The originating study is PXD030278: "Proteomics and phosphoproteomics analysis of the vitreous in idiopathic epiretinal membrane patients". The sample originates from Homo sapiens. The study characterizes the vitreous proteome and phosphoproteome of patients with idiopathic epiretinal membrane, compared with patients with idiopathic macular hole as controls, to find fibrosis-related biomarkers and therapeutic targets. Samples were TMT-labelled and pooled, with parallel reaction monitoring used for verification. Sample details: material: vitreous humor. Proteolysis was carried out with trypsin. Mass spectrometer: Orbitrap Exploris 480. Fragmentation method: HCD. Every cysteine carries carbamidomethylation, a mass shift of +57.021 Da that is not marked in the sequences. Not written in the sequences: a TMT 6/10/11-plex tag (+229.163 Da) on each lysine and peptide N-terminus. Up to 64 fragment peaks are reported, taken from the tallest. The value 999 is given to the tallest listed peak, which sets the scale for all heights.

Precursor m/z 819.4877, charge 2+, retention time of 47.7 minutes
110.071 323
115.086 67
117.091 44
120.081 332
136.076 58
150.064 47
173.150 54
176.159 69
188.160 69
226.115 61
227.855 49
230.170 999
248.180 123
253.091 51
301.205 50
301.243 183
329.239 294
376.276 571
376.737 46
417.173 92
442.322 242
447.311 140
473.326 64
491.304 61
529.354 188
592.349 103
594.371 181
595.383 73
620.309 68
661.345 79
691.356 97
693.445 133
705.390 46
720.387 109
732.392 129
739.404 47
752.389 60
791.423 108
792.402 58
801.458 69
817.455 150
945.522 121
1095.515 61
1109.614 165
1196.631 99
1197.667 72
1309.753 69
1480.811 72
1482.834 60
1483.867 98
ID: VISPGFDVFAK - 0.99
Modifications: only the fixed ones
Monoisotopic mass: 1636.9594 Da
Explained intensity: 58%
Cleavages seen: 7 of 10
Organism: Homo sapiens
Measured neutral mass: 1636.961 Da
Specificity: one end was not made by the enzyme
Order not fixed by the main ion series: P4-D7
Explained peaks:
376.276: y1
447.311: y2
594.371: y3
693.445: y4
1109.614: y8
1196.631: y9
1309.753: y10
329.239: b1
442.322: b2
529.354: b3
945.522: b7
301.243: a1
417.173: int PGFD
120.081: imm F
230.170: tag ion